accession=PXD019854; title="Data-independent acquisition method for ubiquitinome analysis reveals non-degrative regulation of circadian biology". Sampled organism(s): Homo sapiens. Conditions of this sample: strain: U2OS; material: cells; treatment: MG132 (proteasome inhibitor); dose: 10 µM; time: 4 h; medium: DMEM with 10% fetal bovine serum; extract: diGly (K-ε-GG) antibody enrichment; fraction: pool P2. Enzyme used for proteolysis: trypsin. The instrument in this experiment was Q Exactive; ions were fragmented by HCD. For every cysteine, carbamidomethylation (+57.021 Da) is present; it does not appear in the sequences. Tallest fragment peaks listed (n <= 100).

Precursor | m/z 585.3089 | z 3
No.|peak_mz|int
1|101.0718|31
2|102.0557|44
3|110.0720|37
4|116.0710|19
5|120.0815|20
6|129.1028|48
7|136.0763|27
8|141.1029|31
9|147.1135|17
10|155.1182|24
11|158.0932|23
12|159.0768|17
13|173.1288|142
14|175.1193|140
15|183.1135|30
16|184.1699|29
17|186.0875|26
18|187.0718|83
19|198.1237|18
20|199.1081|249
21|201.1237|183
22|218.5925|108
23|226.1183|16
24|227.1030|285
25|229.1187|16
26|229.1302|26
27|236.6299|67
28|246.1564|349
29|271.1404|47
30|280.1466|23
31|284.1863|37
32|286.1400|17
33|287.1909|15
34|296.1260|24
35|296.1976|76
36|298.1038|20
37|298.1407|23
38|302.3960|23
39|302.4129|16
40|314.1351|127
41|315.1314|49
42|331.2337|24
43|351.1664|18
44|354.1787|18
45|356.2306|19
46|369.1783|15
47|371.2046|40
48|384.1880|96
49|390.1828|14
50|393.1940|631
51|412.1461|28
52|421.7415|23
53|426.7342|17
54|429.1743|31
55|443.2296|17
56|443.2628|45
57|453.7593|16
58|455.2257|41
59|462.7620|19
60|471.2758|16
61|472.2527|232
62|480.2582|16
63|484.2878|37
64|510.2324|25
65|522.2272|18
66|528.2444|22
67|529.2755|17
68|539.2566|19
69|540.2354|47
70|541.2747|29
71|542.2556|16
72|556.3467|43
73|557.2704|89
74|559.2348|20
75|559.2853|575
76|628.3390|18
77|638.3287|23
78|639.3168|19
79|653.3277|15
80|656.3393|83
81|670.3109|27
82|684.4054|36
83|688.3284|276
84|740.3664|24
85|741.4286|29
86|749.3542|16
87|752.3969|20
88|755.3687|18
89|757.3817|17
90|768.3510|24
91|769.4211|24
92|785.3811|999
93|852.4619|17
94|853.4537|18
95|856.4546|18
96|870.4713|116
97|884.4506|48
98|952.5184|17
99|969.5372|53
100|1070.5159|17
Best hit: LSLK[+114.0429]QGEVPESPEAR
Probability: 0.99
Other candidates: none in contention
Precursor mass error: +2.4 ppm | Backbone bonds with an ion: 11 of 14 | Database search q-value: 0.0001 | Taxon: Homo sapiens | Stretches of unproven order: L1-S2, L3-K4, P12-E13
Labelled peaks: {"785.3811": "y7", "393.1940": "y7²⁺", "559.2853": "y5", "246.1564": "y2", "227.1030": "int. PE", "688.3284": "y6", "199.1081": "int. PE-CO", "472.2527": "y4", "201.1237": "b2", "173.1288": "a2", "175.1193": "y1", "314.1351": "int. PES", "870.4713": "b7", "384.1880": "y7-H2O²⁺", "557.2704": "int. K[+114.0429]QGE", "187.0718": "int. GE", "296.1976": "b3-H2O", "236.6299": "y4²⁺", "969.5372": "b8", "315.1314": "int. QGE", "884.4506": "y8", "540.2354": "int. PESPE", "271.1404": "y5-H2O²⁺", "443.2628": "int. SLK[+114.0429]", "102.0557": "imm(E)", "556.3467": "b4", "455.2257": "y4-NH3", "371.2046": "int. K[+114.0429]Q", "484.2878": "int. LK[+114.0429]Q", "684.4054": "b5", "101.0718": "imm(Q)", "183.1135": "b2-H2O", "541.2747": "y5-H2O", "741.4286": "b6", "670.3109": "y6-H2O", "229.1302": "y2-NH3", "186.0875": "int. QG", "296.1260": "int. PES-H2O", "768.3510": "y7-NH3", "298.1407": "int. PEA", "158.0932": "y1-NH3", "280.1466": "y5²⁺", "356.2306": "int. LK[+114.0429]", "426.7342": "b7-H2O²⁺", "852.4619": "b7-H2O", "1070.5159": "y10", "286.1400": "int. GEV", "159.0768": "int. GE-CO", "952.5184": "b8-NH3", "229.1187": "int. EV", "542.2556": "y5-NH3"}